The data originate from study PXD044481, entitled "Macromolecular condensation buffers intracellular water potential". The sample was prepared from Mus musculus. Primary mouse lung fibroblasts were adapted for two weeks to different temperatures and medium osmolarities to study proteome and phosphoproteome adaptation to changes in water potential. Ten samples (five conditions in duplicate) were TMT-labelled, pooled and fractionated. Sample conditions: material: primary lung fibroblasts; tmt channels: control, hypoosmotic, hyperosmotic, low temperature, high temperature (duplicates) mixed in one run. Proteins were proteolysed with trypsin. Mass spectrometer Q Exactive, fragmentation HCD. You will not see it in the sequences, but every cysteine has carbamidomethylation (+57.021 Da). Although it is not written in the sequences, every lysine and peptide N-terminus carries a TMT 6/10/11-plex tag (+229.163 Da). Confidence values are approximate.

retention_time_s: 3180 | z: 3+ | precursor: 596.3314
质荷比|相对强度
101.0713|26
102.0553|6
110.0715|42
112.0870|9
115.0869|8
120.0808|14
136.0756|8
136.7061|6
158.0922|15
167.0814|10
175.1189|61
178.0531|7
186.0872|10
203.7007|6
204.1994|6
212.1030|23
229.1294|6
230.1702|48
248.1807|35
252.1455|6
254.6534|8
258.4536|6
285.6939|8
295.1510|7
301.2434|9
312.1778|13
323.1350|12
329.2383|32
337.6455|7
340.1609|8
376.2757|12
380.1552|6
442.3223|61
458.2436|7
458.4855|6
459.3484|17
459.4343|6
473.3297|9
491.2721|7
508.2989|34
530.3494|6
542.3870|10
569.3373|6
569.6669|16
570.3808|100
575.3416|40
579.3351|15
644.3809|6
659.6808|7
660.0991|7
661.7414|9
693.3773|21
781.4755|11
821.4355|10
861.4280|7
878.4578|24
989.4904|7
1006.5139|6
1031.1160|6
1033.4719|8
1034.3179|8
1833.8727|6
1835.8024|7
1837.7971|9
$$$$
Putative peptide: VLQPNQGQNAPVHR, 0.99
Formula: C74[13C]4H128N25[15N]O22
Calculated monoisotopic mass: 1785.9801 Da
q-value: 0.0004
Protein: Centriolar coiled-coil protein of 110 kDa (Ccp110, Q7TSH4)
Location: 940-953
Species: Mus musculus
Explained peaks: {"175.1189": "y(1)", "312.1778": "y(2)", "508.2989": "y(4)", "254.6534": "y(4)(2+)", "579.3351": "y(5)", "693.3773": "y(6)", "821.4355": "y(7)", "878.4578": "y(8)", "1006.5139": "y(9)", "329.2383": "b(1)", "442.3223": "b(2)", "570.3808": "b(3)", "781.4755": "b(5)", "158.0922": "y(1)-NH3", "295.1510": "y(2)-NH3", "491.2721": "y(4)-NH3", "861.4280": "y(8)-NH3", "989.4904": "y(9)-NH3", "301.2434": "a(1)", "542.3870": "a(3)", "186.0872": "QG internal", "212.1030": "PN internal", "340.1609": "QPN internal", "101.0713": "immonium Q", "110.0715": "immonium H", "112.0870": "immonium R-NH3", "230.1702": "intact tag"}